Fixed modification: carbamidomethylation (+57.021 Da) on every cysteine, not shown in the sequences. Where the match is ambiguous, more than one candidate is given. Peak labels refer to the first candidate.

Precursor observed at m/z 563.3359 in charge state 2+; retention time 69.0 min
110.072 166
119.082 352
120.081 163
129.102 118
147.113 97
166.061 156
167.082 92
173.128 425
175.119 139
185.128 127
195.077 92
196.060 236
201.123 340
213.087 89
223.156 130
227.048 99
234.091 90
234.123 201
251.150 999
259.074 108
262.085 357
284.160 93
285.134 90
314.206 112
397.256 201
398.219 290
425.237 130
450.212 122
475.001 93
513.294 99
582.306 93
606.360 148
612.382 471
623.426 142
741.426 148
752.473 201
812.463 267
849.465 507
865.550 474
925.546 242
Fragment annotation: 612.382 is y5, 173.128 is a2, 201.123 is b2, 398.219 is y7-NH3²⁺, 812.463 is y7, 925.546 is y8, 741.426 is y6, 175.119 is y1, 314.206 is b3
Matches:
#1 SILAEPLQVR (secure)
Monoisotopic mass: 1124.6554 Da | Mass error: +1.7 ppm | Protein: ATP-dependent RNA helicase (A0A0F7SUE1) | Protein positions: 815-824 | Protein's organism: Phaffia rhodozyma | Precursor neutral mass: 1124.657 Da

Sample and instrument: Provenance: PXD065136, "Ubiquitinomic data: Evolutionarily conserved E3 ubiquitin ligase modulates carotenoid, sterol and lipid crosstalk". Derived from Phaffia rhodozyma. Experimental condition: strain: CBS 6938; material: cells; time: 12 h culture; extract: K-ε-GG ubiquitin remnant peptide enrichment. The proteins had been digested by trypsin. The mass spectrometer used was Q Exactive HF-X, with HCD as the fragmentation method.